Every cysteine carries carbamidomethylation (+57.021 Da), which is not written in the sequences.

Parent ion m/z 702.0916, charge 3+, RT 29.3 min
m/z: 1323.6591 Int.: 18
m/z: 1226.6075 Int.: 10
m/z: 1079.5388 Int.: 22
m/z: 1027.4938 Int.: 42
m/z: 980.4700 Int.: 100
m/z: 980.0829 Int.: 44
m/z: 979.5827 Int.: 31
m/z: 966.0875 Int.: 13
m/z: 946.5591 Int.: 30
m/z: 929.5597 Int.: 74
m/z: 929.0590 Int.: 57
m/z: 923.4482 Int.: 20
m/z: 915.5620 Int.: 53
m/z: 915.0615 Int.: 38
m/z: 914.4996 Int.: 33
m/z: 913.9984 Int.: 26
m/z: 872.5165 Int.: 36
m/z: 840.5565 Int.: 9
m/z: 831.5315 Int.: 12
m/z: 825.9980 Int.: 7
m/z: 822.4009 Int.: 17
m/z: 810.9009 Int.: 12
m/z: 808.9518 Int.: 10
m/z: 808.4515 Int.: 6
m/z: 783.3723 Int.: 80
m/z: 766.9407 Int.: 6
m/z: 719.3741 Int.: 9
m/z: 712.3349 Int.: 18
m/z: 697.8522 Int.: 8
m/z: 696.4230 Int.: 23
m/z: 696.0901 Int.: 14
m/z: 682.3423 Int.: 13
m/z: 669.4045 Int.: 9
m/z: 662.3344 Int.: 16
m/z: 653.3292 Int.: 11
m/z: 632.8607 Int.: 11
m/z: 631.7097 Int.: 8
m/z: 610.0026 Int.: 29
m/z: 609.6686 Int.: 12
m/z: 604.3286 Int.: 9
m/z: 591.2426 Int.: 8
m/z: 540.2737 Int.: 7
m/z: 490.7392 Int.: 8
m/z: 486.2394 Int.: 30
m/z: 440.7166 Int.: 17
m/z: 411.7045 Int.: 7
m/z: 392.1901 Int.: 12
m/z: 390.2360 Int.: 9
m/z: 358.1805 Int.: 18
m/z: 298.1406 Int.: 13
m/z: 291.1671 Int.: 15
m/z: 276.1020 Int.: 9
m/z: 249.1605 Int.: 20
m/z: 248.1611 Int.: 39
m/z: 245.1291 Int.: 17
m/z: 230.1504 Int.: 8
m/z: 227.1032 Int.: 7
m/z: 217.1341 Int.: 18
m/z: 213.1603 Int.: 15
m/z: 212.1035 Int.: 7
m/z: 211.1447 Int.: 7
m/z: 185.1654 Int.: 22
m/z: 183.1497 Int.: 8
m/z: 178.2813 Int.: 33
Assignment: VLLEGNRPATGRPVLLGITK
Reliability: probable
Monoisotopic mass: 2103.2528 Da
Precursor error: +0.1 ppm
Share of listed intensity explained: 30%
Bond coverage: 5 of 19
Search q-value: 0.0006
Neutral mass: 2103.253 Da
Order not fixed by the main ion series: V1-L2, L3-R12, P13-G17
Ions assigned:
m/z 929.56: b18^2 13C
m/z 929.06: b18^2
m/z 980.08: b19^2 13C
m/z 248.16: y2
m/z 872.52: b17^2
m/z 979.58: b19^2
m/z 946.56: y18^2
m/z 696.42: p-NH3^3
m/z 185.17: a2
m/z 213.16: b2
m/z 696.09: p-H2O^3
m/z 632.86: b12^2
m/z 840.56: y8
m/z 230.15: y2-H2O

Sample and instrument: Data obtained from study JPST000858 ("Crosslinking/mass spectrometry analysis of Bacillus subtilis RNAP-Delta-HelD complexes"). Conditions of this sample: organism: Bacillus subtilis; material: purified RNA polymerase complex; genotype: RNAP from helD and rpoE (delta) deletion strain; treatment: delta and HelD added; extract: SEC-enriched crosslinked peptides; fraction: SEC fraction 6. Proteins were digested with trypsin. Source instrument: Orbitrap Fusion Lumos.